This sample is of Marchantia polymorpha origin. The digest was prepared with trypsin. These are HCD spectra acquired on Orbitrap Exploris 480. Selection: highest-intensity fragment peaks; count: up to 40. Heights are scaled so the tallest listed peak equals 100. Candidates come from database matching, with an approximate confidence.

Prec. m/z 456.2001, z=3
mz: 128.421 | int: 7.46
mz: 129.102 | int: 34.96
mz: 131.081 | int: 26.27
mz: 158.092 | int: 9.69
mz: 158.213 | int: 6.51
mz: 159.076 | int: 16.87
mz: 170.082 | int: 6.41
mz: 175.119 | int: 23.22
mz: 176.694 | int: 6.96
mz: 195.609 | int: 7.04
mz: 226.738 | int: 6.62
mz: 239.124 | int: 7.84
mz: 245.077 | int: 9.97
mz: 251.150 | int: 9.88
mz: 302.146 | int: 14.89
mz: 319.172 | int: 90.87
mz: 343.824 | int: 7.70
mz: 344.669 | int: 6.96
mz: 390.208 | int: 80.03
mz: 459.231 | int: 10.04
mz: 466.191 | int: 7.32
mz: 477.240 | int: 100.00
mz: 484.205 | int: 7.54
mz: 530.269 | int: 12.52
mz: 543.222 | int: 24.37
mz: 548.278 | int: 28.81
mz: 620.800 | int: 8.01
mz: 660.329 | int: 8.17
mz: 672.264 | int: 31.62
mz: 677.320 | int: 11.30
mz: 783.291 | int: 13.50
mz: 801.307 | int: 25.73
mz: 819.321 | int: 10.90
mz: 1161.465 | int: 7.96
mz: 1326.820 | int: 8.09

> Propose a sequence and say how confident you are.
EGMKDEEASAGSR - almost certain

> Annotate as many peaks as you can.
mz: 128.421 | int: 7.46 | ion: ?
mz: 129.102 | int: 34.96 | ion: ?
mz: 131.081 | int: 26.27 | ion: ?
mz: 158.092 | int: 9.69 | ion: y1-NH3
mz: 158.213 | int: 6.51 | ion: ?
mz: 159.076 | int: 16.87 | ion: a2
mz: 170.082 | int: 6.41 | ion: ?
mz: 175.119 | int: 23.22 | ion: y1
mz: 176.694 | int: 6.96 | ion: ?
mz: 195.609 | int: 7.04 | ion: y4(2+)
mz: 226.738 | int: 6.62 | ion: ?
mz: 239.124 | int: 7.84 | ion: y5(2+)
mz: 245.077 | int: 9.97 | ion: int(DE)
mz: 251.150 | int: 9.88 | ion: ?
mz: 302.146 | int: 14.89 | ion: y3-NH3
mz: 319.172 | int: 90.87 | ion: y3
mz: 343.824 | int: 7.70 | ion: ?
mz: 344.669 | int: 6.96 | ion: ?
mz: 390.208 | int: 80.03 | ion: y4
mz: 459.231 | int: 10.04 | ion: y5-H2O
mz: 466.191 | int: 7.32 | ion: ?
mz: 477.240 | int: 100.00 | ion: y5
mz: 484.205 | int: 7.54 | ion: ?
mz: 530.269 | int: 12.52 | ion: y6-H2O
mz: 543.222 | int: 24.37 | ion: b5-H2O
mz: 548.278 | int: 28.81 | ion: y6
mz: 620.800 | int: 8.01 | ion: ?
mz: 660.329 | int: 8.17 | ion: ?
mz: 672.264 | int: 31.62 | ion: b6-H2O
mz: 677.320 | int: 11.30 | ion: y7
mz: 783.291 | int: 13.50 | ion: ?
mz: 801.307 | int: 25.73 | ion: b7-H2O
mz: 819.321 | int: 10.90 | ion: b7
mz: 1161.465 | int: 7.96 | ion: ?
mz: 1326.820 | int: 8.09 | ion: ?

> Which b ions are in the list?
b7.

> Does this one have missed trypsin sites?
The count is 1, after K4.

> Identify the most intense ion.
The annotation at m/z 477.240 is y5, which stands for the last 5 residues (SAGSR), charge 1+.